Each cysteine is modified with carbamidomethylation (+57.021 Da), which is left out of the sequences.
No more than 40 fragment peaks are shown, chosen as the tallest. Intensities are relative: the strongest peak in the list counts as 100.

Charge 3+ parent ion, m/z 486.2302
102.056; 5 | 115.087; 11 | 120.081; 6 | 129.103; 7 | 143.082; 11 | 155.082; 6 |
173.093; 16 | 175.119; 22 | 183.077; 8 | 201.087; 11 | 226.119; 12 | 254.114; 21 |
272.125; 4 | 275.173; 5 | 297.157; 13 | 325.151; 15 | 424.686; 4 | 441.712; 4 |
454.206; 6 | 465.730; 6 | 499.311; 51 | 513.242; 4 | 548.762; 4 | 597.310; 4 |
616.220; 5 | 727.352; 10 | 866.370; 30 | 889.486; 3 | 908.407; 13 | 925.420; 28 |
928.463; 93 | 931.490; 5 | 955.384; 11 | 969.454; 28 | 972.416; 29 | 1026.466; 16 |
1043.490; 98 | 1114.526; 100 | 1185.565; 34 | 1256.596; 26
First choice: EAAAAN[+0.9840]GQEDAPRR (prob. 98%)
PTMs: deamidation on N6; Precursor mass error: -1.0 ppm; Bond coverage: 7 of 13; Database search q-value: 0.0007; Observed mass: 1455.669 Da
Peak assignments:
  175.119 y1 +R
  499.311 y4 +APR
  928.463 y8
  1043.490 y9 +N[+0.9840]
  1114.526 y10 +A
  1185.565 y11 +A
  1256.596 y12 +A
  201.087 b2 +EA
  272.125 b3 +A
  597.310 y5-NH3
  1026.466 y9-NH3
  513.242 y9-H2O^2+
  548.762 y10-H2O^2+
  183.077 b2-H2O
  254.114 b3-H2O
  325.151 b4-H2O
  102.056 a1
  173.093 a2
  115.087 internal-AA-CO
  143.082 internal-AA

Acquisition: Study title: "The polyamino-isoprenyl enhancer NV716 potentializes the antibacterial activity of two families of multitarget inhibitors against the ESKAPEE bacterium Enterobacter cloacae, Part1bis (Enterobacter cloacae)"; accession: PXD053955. Taxonomy: Enterobacter cloacae. Sample conditions: strain: ATCC 23355; material: cell lysate; extract: streptavidin enrichment of click-labelled proteins. The digesting enzyme was trypsin. Instrument | Q Exactive Plus. Fragment peaks have been charge-reduced to 1+ wherever their charge could be determined.